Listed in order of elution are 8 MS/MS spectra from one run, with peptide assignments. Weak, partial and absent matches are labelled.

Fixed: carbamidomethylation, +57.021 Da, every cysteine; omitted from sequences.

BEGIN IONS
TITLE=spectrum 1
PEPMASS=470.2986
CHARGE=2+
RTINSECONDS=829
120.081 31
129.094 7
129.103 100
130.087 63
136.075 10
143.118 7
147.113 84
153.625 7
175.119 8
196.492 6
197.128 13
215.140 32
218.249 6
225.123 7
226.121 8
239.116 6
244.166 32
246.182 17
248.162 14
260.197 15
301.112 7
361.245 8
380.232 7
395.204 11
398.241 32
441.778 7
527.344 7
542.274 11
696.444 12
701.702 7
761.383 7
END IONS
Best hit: no reliable match

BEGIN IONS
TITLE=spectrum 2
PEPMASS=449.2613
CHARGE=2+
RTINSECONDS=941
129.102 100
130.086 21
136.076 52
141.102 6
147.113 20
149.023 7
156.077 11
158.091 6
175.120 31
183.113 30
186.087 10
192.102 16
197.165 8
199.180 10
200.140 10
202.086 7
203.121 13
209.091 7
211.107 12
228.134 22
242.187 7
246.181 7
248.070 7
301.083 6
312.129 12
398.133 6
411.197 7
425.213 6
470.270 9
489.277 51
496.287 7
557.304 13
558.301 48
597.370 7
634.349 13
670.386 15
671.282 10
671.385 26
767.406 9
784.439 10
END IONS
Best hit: LNLSSHVK (prob. 0.95)
Theoretical neutral mass: 896.5080 Da; Share of listed intensity explained: 40%; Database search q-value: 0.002
Annotation: 129.102 is y1-H2O, 130.086 is y1-NH3, 147.113 is y1, 200.140 is a2, 211.107 is b2-NH3, 228.134 is b2, 246.181 is y2, 312.129 is internal SSH, 411.197 is internal SSHV, 425.213 is internal LSSH, 470.270 is y4, 557.304 is y5, 670.386 is y6, 767.406 is y7-NH3, 784.439 is y7

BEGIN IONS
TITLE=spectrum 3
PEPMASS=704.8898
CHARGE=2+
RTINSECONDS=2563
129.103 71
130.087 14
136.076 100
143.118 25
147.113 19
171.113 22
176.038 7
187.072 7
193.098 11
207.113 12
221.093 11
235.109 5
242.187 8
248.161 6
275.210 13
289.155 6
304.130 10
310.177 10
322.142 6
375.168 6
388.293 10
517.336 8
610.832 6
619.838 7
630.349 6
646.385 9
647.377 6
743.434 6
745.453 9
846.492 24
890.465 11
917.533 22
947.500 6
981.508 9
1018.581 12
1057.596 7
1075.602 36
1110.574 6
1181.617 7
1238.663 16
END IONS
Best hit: none found

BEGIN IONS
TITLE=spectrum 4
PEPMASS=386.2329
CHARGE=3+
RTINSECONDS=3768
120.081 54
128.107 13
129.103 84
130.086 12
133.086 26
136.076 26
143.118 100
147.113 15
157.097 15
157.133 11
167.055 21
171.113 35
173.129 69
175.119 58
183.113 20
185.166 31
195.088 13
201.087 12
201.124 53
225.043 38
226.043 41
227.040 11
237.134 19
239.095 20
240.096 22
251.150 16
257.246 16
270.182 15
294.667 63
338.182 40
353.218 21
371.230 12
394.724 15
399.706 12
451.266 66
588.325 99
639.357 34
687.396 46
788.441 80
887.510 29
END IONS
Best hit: VGLVTVHLYR (prob. 0.90)
Theoretical neutral mass: 1155.6764 Da; Share of listed intensity explained: 69%
Annotation: 129.103 is a2, 136.076 is imm(Y), 143.118 is internal GL-CO, 157.097 is b2, 171.113 is internal GL, 173.129 is internal VT-CO, 175.119 is y1, 183.113 is internal VT-H2O, 201.124 is internal VT, 237.134 is internal VH, 251.150 is internal HL, 270.182 is b3, 294.667 is y4++, 338.182 is y2, 371.230 is internal GLVT, 394.724 is y6++, 451.266 is y3, 588.325 is y4, 687.396 is y5, 788.441 is y6, 887.510 is y7

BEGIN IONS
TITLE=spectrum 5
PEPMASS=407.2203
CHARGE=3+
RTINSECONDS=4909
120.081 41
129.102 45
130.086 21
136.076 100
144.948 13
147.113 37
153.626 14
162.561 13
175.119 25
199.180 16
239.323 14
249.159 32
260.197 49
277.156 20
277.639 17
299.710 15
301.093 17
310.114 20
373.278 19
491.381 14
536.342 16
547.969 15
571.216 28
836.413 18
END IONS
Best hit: DGHGFGLYIIK (prob. 0.95)
Theoretical neutral mass: 1218.6397 Da; Share of listed intensity explained: 69%; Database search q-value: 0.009
Annotation: 120.081 is imm(F), 129.102 is y1-H2O, 130.086 is y1-NH3, 136.076 is imm(Y), 147.113 is y1, 249.159 is internal LY-CO, 260.197 is y2, 277.156 is internal LY, 310.114 is b3, 373.278 is y3, 536.342 is y4, 571.216 is b6

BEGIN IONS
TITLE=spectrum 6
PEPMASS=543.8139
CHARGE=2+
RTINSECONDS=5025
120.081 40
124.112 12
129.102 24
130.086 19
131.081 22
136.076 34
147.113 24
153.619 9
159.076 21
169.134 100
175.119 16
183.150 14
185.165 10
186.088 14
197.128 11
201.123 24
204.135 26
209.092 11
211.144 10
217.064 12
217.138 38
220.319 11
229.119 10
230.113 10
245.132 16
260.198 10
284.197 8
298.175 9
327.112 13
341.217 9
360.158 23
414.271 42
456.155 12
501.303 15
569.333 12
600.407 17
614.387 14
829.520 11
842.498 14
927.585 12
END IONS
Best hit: LMDIISPIGK (prob. 0.99)
Theoretical neutral mass: 1085.6155 Da; Share of listed intensity explained: 35%; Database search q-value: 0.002
Annotation: 129.102 is y1-H2O, 130.086 is y1-NH3, 147.113 is y1, 204.135 is y2, 217.138 is a2, 245.132 is b2, 298.175 is internal ISP, 360.158 is b3, 414.271 is y4, 501.303 is y5, 614.387 is y6, 842.498 is y8

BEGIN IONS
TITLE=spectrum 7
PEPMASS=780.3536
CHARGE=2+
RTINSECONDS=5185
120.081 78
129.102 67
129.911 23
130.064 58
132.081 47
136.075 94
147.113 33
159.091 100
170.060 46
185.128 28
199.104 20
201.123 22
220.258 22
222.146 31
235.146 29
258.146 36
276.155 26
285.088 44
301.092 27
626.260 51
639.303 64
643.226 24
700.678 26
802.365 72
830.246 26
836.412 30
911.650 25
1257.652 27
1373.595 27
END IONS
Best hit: WDQTNIYTFDEK (prob. 0.90)
Theoretical neutral mass: 1558.6940 Da; Share of listed intensity explained: 47%; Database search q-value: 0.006
Annotation: 120.081 is imm(F), 129.102 is y1-H2O, 136.075 is imm(Y), 147.113 is y1, 159.091 is imm(W), 258.146 is y2-H2O, 276.155 is y2, 639.303 is y5, 802.365 is y6

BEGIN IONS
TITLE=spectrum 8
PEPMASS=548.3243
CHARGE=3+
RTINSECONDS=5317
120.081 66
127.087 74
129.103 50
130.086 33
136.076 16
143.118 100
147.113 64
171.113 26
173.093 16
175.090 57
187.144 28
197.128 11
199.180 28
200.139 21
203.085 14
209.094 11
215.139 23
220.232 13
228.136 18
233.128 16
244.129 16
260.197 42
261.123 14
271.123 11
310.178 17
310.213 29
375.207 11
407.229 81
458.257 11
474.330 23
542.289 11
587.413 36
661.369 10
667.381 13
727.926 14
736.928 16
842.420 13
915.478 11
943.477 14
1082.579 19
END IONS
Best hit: AVMRPTEGTILTIIK (prob. 0.99)
Theoretical neutral mass: 1641.9488 Da; Share of listed intensity explained: 44%; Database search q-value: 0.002
Annotation: 129.103 is y1-H2O, 130.086 is y1-NH3, 143.118 is a2, 147.113 is y1, 171.113 is b2, 187.144 is y3++, 260.197 is y2, 458.257 is b4, 474.330 is y4, 587.413 is y5, 727.926 is y13-H2O++, 736.928 is y13++, 842.420 is b8, 915.478 is a9, 943.477 is b9

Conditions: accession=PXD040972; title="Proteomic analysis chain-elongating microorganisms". Sample details: organism: Clostridium kluyveri-dominated enrichment culture; material: cell pellet; medium: mineral medium. Proteins were subjected to digestion with trypsin. Precursors were fragmented using HCD; instrument: Q Exactive.